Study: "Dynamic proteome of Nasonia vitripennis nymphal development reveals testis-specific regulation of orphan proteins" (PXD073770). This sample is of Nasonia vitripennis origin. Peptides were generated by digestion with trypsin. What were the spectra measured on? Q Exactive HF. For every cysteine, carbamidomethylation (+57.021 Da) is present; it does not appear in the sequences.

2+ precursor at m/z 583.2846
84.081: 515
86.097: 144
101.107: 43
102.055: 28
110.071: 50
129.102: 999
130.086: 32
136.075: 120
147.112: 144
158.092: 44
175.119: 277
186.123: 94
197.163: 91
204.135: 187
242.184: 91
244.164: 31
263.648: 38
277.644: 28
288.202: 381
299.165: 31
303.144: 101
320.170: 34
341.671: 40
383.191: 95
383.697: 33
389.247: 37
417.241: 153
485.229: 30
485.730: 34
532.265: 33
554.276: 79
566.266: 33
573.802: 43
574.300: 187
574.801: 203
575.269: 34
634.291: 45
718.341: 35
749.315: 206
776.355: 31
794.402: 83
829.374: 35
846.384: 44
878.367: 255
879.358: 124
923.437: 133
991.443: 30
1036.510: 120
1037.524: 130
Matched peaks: y1 +R (175.119), y2 +L (288.202), y3 +E (417.241), y4 +D (532.265), y6 +GE (718.341), y7 +Q (846.384), b2 +YR (320.170), b5 +QGE (634.291), b6 +D (749.315), b7 +E (878.367), b8 +L (991.443), y1-NH3 (158.092), y7-NH3 (829.374), b2-NH3 (303.144), immonium L/I (86.097), immonium E (102.055), immonium Y (136.075)
Best match: YRQGEDELR
Confidence: very high
Formula: C48H76N16O18 | Theoretical neutral mass: 1164.5523 Da | Mass error: +2.0 ppm | Cleavages seen: 6 of 8